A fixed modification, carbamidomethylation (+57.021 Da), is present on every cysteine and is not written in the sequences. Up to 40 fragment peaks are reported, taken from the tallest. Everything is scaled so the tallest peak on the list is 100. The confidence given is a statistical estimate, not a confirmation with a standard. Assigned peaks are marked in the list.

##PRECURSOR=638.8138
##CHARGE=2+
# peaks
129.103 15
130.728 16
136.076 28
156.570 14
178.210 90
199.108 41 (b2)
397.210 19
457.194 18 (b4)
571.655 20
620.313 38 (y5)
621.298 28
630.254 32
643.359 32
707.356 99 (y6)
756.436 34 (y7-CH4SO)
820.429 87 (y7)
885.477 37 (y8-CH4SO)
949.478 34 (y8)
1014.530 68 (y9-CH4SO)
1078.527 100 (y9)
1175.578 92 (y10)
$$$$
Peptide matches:
* TPEELSQM[Oxidation]GIR | 99%
Modifications: oxidation on M8
Precursor mass error: +0.1 ppm
Cleavages seen: 6 of 10
Species: Trichoplusia ni

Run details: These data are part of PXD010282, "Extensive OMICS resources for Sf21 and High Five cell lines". Organisms in this study: Spodoptera frugiperda and Trichoplusia ni. Sample details: strain: High Five; material: cells; extract: tryptic peptides, high pH reversed-phase prefractionated; method: MaxQuant Andromeda peak list, HCD FTMS. The peptides result from digestion with trypsin. The software merged each recognised isotope cluster into one peak at charge 1.